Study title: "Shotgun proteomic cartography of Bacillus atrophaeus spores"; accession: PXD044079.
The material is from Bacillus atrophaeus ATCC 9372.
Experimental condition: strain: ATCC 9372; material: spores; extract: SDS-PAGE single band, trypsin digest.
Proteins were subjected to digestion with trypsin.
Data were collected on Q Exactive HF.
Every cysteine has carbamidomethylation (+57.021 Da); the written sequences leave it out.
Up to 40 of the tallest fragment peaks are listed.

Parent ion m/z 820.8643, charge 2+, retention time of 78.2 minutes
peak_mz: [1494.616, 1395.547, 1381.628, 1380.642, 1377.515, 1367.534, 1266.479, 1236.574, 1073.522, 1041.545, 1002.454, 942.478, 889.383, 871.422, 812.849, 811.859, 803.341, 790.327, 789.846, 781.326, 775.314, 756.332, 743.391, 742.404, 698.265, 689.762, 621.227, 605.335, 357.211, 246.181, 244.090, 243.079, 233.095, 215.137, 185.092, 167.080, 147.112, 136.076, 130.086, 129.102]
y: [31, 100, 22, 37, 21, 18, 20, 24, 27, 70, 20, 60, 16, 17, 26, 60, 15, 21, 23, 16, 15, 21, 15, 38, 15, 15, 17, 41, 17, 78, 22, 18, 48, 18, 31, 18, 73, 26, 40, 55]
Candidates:
1) EMGSYALNNYTEVK with a sodium ion in place of a proton (+21.982 Da) (unlocalised) [40%]
Interpreted peaks: 129.102 is y1-H2O, 130.086 is y1-NH3, 136.076 is immonium Y, 147.112 is y1, 233.095 is a2, 243.079 is b2-H2O, 246.181 is y2, 621.227 is b6-H2O, 811.859 is p-H2O 2+, 1073.522 is y9, 1236.574 is y10, 1380.642 is y12, 1395.547 is b12, 1494.616 is b13